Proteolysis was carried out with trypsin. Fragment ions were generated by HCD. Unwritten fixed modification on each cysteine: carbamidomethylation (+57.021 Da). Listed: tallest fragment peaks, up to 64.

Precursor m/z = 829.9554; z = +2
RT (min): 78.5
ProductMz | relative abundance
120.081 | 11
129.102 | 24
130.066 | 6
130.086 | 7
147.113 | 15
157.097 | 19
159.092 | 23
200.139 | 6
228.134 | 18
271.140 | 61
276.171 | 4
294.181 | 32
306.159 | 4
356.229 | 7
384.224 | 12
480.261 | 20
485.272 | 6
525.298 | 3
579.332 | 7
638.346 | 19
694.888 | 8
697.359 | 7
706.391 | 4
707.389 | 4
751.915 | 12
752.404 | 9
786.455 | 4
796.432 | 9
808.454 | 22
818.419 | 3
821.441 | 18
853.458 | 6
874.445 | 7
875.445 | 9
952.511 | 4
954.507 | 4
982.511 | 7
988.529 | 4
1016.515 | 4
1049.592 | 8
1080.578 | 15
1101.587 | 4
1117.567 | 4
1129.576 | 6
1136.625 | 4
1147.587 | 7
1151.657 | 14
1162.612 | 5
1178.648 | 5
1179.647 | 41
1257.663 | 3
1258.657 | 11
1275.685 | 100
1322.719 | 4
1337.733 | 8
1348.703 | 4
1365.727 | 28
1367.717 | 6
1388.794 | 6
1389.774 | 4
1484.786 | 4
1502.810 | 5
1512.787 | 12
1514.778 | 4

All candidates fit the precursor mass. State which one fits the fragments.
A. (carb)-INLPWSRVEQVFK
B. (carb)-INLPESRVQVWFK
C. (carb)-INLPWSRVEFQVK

Result: B, (carb)-INLPESRVQVWFK. Compare the matched b and y ions: 14 for A, 22 for B and 12 for C.

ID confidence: confident
Peak identities: 147.113 = y1; 294.181 = y2; 480.261 = y3; 579.332 = y4; 707.389 = y5; 1049.592 = y8; 525.298 = y8^2+; 1275.685 = y10; 638.346 = y10^2+; 694.888 = y11^2+; 1502.810 = y12; 751.915 = y12^2+; 157.097 = b1; 271.140 = b2; 384.224 = b3; 697.359 = b6; 853.458 = b7; 952.511 = b8; 1080.578 = b9; 1179.647 = b10; 1365.727 = b11; 1512.787 = b12; 130.086 = y1-NH3; 276.171 = y2-H2O; 1257.663 = y10-H2O; 1258.657 = y10-NH3; 1162.612 = b10-NH3; 1348.703 = b11-NH3; 129.102 = a1; 356.229 = a3; 1151.657 = a10; 1337.733 = a11; 821.441 = parent-NH3^2+; 200.139 = int. NL-CO; 228.134 = int. NL; 120.081 = imm. F; 159.092 = imm. W